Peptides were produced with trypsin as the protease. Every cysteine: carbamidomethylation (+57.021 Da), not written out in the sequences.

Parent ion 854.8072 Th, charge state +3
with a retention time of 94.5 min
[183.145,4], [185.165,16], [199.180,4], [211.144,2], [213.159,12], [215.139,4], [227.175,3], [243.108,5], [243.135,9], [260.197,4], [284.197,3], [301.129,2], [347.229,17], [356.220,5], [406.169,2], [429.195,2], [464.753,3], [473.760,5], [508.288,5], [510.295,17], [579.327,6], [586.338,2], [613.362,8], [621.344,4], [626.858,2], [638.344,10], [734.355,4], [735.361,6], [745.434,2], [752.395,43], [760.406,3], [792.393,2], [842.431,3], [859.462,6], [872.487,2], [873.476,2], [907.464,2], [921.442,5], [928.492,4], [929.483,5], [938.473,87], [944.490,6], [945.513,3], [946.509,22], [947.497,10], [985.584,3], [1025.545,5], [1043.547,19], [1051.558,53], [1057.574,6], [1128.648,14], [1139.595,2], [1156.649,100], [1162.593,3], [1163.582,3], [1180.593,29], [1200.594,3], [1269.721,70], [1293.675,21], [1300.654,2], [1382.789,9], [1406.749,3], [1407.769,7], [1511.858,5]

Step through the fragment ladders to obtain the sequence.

A neutral mass of 2561.400 Da follows from the precursor at m/z 854.8072 with charge 3+.

Reading from the C-terminal end, the y series starts at water plus a proton (19.018):
y2 260.197: +241.179 = a gap that fits K + L/I (order open)
y3 347.229: +87.032 = S
y4 510.295: +163.066 = Y
y5 638.344: +128.049 = Q
y6 752.395: +114.051 = N
y7 938.473: +186.078 = W
y8 1051.558: +113.085 = L/I
y9 1180.593: +129.035 = E
y10 1293.675: +113.082 = L/I
y11 1406.749: +113.074 = L/I
From the last y ion up to MH+: 1155.66 = a gap of unknown composition

b ladder, read from the N-terminal end, beginning with a proton (1.007):
b2 213.159: +212.152 = a gap that fits L/I + V (order open)
b3 284.197: +71.038 = A
b ion 745.434: +461.237 = a gap of unknown composition
b ion 859.462: +114.028 = N
b ion 946.509: +87.047 = S
b ion 1043.547: +97.038 = P
b ion 1156.649: +113.102 = L/I
b ion 1269.721: +113.072 = L/I
b ion 1382.789: +113.068 = L/I

Result: <gap 212.152>A<gap 461.237>NSPLLLELWNQYS<gap 241.179>, incomplete where a mass is shown. Mass does not tell L from I, so L stands for either.

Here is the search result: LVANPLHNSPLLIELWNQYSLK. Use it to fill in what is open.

Gap 212.152 -> LV (212.152)
Gap 461.237 -> NPLH (461.239)
Gap 241.179 -> LK (241.179)
Peptide mass: 2561.401 Da (calculated).

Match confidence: 0.99
Fragment matches: a2 (185.17) | int LL-CO (199.18) | int PL (211.14) | b2 (213.16) | int IE-CO (215.14) | int LL (227.18) | int NQ (243.11) | int IE (243.14) | y2 (260.20) | b3 (284.20) | int WN (301.13) | y3 (347.23) | int LIE (356.22) | int NQY (406.17) | b9-H2O++ (464.75) | b9++ (473.76) | y4 (510.30) | b12-NH3++ (626.86) | y5 (638.34) | y6-NH3 (735.36) | b7 (745.43) | y6 (752.40) | y19+++ (760.41) | b8 (859.46) | y7-NH3 (921.44) | b9-H2O (928.49) | b9-NH3 (929.48) | y7 (938.47) | b9 (946.51) | b10-H2O (1025.55) | b10 (1043.55) | y8 (1051.56) | a11 (1128.65) | b11 (1156.65) | y9-H2O (1162.59) | y9-NH3 (1163.58) | y9 (1180.59) | b12 (1269.72) | y10 (1293.68) | b13 (1382.79) | y11 (1406.75) | b14 (1511.86)